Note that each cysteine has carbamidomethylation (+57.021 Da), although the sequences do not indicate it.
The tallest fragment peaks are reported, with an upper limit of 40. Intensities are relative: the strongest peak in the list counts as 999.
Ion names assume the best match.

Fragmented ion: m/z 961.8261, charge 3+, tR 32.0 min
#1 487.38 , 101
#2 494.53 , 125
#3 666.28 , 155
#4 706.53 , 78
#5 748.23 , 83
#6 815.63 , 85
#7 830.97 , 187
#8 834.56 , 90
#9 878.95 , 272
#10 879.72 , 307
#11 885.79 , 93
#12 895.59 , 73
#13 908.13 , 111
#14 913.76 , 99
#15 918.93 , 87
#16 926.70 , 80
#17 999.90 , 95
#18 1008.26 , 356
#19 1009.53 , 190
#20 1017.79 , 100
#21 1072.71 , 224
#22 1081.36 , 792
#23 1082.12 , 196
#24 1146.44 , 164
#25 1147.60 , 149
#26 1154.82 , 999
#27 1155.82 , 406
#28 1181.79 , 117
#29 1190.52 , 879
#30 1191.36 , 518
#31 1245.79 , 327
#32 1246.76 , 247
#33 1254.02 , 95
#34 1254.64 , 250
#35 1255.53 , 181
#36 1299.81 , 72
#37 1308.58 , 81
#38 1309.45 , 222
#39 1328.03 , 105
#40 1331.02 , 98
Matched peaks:
494.53 → y4
815.63 → y7
1009.53 → y9
1146.44 → y10
878.95 → y16(2+)
1081.36 → y19(2+)
1154.82 → y20(2+)
1190.52 → y21(2+)
1254.02 → y22(2+)
1328.03 → y23(2+)
885.79 → y23(3+)
1308.58 → b24(2+)
487.38 → b5-H2O
706.53 → b7-NH3
1299.81 → b24-H2O(2+)
1147.60 → y10 13C
Matches:
1) AGTFQAFEQFGQQLLAHGHYASPEIK(+8), 0.90
Monoisotopic mass: 2882.4231 Da
Bonds covered: 11 of 25
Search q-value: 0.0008
Taxon: Mus musculus
Observed mass: 2882.456 Da
Residues whose order the peaks leave open: A1-T3, E8-F10, G11-A16, G18-H19, Y20-S22, P23-E24, I25-K26

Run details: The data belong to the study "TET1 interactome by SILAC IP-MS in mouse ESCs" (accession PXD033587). The sample material stems from Mus musculus. The study asks whether TET1 has catalytic activity-independent functions at bivalent genes in mouse embryonic stem cells by mapping its protein interactome. FLAG-tagged TET1 immunoprecipitates were compared with empty-vector immunoprecipitates by SILAC, in two label-swapped biological replicates. The protease here was trypsin. Instrument: LTQ Orbitrap Velos (fragmentation by CID). The fragment scans are low resolution (about ±0.5 m/z).